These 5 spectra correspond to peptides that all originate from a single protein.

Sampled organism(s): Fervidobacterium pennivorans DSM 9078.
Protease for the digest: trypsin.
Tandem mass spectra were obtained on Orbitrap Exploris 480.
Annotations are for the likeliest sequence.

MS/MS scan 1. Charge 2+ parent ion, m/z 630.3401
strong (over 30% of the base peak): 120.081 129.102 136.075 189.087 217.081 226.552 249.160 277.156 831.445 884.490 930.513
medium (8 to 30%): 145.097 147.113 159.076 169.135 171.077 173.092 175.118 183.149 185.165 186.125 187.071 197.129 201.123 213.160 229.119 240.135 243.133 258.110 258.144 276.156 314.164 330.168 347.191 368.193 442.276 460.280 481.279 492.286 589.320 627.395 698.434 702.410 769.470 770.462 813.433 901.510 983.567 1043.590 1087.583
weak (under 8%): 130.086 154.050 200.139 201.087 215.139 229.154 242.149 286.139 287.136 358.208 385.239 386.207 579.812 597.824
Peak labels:
* 147.11 = y1 +K
* 276.16 = y2 +E
* 347.19 = y3 +A
* 460.28 = y4 +L
* 589.32 = y5 +E
* 702.41 = y6 +L
* 831.45 = y7 +E
* 930.51 = y8 +V
* 1043.59 = y9 +I
* 217.08 = b2 +SE
* 330.17 = b3 +I
* 129.10 = y1-H2O
* 130.09 = y1-NH3
* 258.14 = y2-H2O
* 813.43 = y7-H2O
* 189.09 = a2
Peptide candidates: {"SEIVELELAEK": 0.99}

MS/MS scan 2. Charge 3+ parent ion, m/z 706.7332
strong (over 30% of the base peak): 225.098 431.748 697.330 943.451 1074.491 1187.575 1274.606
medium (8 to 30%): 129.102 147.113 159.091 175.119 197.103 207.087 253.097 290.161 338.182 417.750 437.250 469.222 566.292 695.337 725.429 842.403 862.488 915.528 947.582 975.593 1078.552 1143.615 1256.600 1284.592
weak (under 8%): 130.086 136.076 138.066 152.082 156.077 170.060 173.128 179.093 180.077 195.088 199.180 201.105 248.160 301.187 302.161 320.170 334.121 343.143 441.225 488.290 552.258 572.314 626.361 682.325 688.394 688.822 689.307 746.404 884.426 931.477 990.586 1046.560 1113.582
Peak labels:
* 147.11 = y1 +K
* 301.19 = y5^2
* 688.39 = y6 +S
* 915.53 = y8 +NI
* 1046.56 = y9 +M
* 1143.62 = y10 +P
* 572.31 = y10^2
* 626.36 = b5
* 725.43 = b6 +V
* 862.49 = b7 +H
* 431.75 = b7^2
* 488.29 = b8^2 +I
* 129.10 = y1-H2O
* 130.09 = y1-NH3
* 199.18 = a2
Peptide candidates: {"ILRNEVHIPMNISQNVIK": 0.99}
Further peaks fit a co-eluting peptide: HSLMTFEEYVR, 2+, precursor 706.34. Ions: y1 175.12, b2 225.10, b3 338.18, y3 437.25, b4 469.22, y4 566.29, y5 695.34, y6 842.40, y7 943.45, y8 1074.49, y9 1187.58, y10 1274.61

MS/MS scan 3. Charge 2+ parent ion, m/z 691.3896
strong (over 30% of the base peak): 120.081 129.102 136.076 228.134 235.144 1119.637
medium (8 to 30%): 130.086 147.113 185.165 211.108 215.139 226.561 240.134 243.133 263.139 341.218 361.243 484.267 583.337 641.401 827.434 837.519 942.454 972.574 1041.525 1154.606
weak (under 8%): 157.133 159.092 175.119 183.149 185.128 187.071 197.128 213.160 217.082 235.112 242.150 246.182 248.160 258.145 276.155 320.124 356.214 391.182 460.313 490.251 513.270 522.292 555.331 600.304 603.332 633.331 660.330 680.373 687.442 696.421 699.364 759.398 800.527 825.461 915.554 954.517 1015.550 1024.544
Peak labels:
* 147.11 = y1 +K
* 248.16 = y2 +T
* 361.24 = y3 +L
* 460.31 = y4 +V
* 687.44 = y6 +NL
* 800.53 = y7 +I
* 915.55 = y8 +D
* 972.57 = y9 +G
* 1119.64 = y10 +F
* 263.14 = b2 +YV
* 129.10 = y1-H2O
* 130.09 = y1-NH3
* 235.14 = a2
* 185.17 = int. LV-CO
* 197.13 = int. LT-H2O
* 213.16 = int. LV
* 215.14 = int. LT
* 320.12 = int. FGD
* 120.08 = imm. F
* 136.08 = imm. Y
Peptide candidates: {"YVFGDINLVLTK": 0.99}
Further peaks fit a co-eluting peptide: VQLVDFGTFEVK, 2+, precursor 691.37. Ions: b2 228.13, y2 246.18, b3 341.22, y4 522.29, b7 759.40, y7 827.43, y8 942.45, y9 1041.53, y10 1154.61

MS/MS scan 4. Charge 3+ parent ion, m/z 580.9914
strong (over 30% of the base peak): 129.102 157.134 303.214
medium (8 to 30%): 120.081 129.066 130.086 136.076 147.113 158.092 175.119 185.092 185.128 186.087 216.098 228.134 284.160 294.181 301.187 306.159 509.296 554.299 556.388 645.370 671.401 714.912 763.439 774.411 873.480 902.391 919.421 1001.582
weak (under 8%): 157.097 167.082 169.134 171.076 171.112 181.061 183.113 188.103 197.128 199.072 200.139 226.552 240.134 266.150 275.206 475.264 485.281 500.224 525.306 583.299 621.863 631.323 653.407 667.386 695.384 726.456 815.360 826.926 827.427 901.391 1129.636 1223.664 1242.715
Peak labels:
* 175.12 = y1 +R
* 303.21 = y2 +K
* 475.26 = y4 +GD
* 645.37 = y6 +GI
* 774.41 = y7 +E
* 873.48 = y8 +V
* 1001.58 = y9 +K
* 1129.64 = y10 +Q
* 1242.72 = y11 +L
* 621.86 = y11^2
* 671.40 = y12^2 +V
* 714.91 = y13^2 +S
* 763.44 = y14^2 +P
* 509.30 = y14^3
* 216.10 = b2 +TN
* 158.09 = y1-NH3
* 199.07 = b2-NH3
* 188.10 = a2
* 228.13 = int. GIG
* 266.15 = int. PSV-H2O
* 284.16 = int. PSV
* 525.31 = int. PSVLQ
Peptide candidates: {"TNPSVLQKVEGIGDKR": 0.99}

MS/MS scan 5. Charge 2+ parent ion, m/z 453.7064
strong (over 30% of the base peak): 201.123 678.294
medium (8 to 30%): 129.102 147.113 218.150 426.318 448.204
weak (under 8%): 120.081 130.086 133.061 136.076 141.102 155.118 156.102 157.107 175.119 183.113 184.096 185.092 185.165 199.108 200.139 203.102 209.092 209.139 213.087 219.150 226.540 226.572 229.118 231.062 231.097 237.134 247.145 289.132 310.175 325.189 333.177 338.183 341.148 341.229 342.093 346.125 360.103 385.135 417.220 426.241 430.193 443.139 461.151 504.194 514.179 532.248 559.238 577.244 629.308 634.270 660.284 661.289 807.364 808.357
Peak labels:
* 147.11 = y1 +K
* 218.15 = y2 +A
* 333.18 = y3 +D
* 448.20 = y4 +D
* 577.24 = y5 +E
* 678.29 = y6 +T
* 229.12 = b2 +DI
* 129.10 = y1-H2O
* 130.09 = y1-NH3
* 200.14 = y2-H2O
* 430.19 = y4-H2O
* 559.24 = y5-H2O
* 660.28 = y6-H2O
* 201.12 = a2
* 203.10 = int. TE-CO
* 213.09 = int. TE-H2O
* 231.06 = int. DD
* 231.10 = int. TE
* 342.09 = int. EDD-H2O
* 346.13 = int. TED
* 360.10 = int. EDD
* 461.15 = int. TEDD
Peptide candidates: {"DITEDDAK": 0.99}

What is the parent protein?
Nucleic-acid-binding protein (Contains the HHH domain) (Ferpe_0325, H9UAC3).

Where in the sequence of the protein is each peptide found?
SEIVELELAEK (2-12), YVFGDINLVLTK (142-153), DITEDDAK (246-253), ILRNEVHIPMNISQNVIK (295-312), TNPSVLQKVEGIGDKR (323-338).

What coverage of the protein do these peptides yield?
covered=65; length=354 residues; coverage=18%